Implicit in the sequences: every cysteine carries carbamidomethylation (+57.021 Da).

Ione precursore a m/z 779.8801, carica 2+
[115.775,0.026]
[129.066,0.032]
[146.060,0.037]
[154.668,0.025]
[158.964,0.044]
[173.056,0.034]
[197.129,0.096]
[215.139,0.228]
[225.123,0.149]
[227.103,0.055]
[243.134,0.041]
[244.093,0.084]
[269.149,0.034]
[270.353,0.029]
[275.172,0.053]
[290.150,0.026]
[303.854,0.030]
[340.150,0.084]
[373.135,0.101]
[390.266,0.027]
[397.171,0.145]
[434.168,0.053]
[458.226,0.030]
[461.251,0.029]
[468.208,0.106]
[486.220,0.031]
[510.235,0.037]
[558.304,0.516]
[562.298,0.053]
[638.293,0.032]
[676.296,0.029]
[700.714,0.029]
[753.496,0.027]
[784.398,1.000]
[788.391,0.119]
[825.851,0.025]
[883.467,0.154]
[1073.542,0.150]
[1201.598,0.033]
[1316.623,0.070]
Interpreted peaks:
  275.172 y3
  461.251 y4
  558.304 y5
  784.398 y7
  883.467 y8
  1073.542 y9
  1201.598 y11
  1316.623 y12
  243.134 b2
  486.220 b5
  676.296 b6
  225.123 b2-H2O
  340.150 b3-H2O
  397.171 b4-H2O
  468.208 b5-H2O
  215.139 a2
  458.226 a5
  129.066 internal GA
  173.056 internal DG
  197.129 internal VP
  227.103 internal PE
  244.093 internal DGA
  290.150 internal W[+3.9949]V
  434.168 internal DGAW[+3.9949]
  510.235 internal PEPW
  638.293 internal PEPWGA
Match: EIDGAW[+3.9949]VPEPWGAK (90%)
Mods: oxidation to kynurenine on W6; Theoretical neutral mass: 1557.7464 Da; Share of listed intensity explained: 84%; Bond coverage: 8 of 13; Protein match: ABC uptake transporter, substrate-binding protein (NVIE_024150, A0A060HND3); Species: Nitrososphaera viennensis; Measured neutral mass: 1557.746 Da; Order not fixed by the main ion series: E1-I2, G4-A5, P8-E9, G12-K14

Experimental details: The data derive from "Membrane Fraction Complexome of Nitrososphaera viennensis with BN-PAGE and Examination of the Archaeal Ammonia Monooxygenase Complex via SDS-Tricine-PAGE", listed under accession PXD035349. The biological source of the sample is Nitrososphaera viennensis EN76. Conditions of this sample: strain: EN76; material: membrane fraction; medium: freshwater medium with ammonium chloride and pyruvate; setting: continuous bioreactor culture; extract: n-dodecyl-beta-D-maltoside solubilised membrane proteins, gel bands. Enzyme used for proteolysis: trypsin. The instrument was Q Exactive HF. Fragment m/z values are singly charged equivalents where a charge could be assigned, and as recorded otherwise.